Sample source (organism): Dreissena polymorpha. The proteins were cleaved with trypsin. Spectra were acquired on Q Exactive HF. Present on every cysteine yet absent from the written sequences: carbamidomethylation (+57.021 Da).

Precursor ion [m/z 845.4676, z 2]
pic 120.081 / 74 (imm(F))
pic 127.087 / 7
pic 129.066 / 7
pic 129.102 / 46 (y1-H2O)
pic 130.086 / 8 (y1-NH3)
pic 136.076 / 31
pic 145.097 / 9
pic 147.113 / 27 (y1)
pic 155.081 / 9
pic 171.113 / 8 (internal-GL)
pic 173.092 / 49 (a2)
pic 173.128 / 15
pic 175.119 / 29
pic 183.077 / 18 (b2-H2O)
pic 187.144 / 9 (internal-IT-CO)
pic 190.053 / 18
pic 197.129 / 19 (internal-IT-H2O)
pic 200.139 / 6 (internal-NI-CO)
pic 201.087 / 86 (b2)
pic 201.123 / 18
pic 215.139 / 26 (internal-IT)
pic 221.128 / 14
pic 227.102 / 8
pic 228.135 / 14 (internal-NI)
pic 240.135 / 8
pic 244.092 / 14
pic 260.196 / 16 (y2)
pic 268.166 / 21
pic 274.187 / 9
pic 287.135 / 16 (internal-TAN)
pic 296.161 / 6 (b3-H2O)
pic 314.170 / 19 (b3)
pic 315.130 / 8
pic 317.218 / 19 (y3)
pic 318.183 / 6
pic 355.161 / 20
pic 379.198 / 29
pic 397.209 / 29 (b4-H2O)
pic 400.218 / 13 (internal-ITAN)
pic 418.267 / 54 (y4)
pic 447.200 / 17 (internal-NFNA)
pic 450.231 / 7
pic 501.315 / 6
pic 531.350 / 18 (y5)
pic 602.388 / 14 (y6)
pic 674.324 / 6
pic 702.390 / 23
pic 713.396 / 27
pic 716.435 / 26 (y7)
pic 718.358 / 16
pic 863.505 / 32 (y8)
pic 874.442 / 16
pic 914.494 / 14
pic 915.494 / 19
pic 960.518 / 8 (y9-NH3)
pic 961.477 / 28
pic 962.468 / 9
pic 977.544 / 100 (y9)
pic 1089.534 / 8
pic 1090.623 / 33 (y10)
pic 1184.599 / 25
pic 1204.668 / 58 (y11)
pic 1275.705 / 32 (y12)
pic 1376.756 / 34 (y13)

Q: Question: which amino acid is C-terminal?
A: K, lysine.

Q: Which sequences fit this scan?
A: EAITANINFNAITGLK, fairly high
Another precursor seems to contribute: GAQDYGLSKEFTFQSGDLWEVR (3+), giving 129.066 (b2) | 175.119 (y1) | 274.187 (y2) | 702.390 (y5) | 874.442 (y7) | 961.477 (y8) | 1089.534 (y9)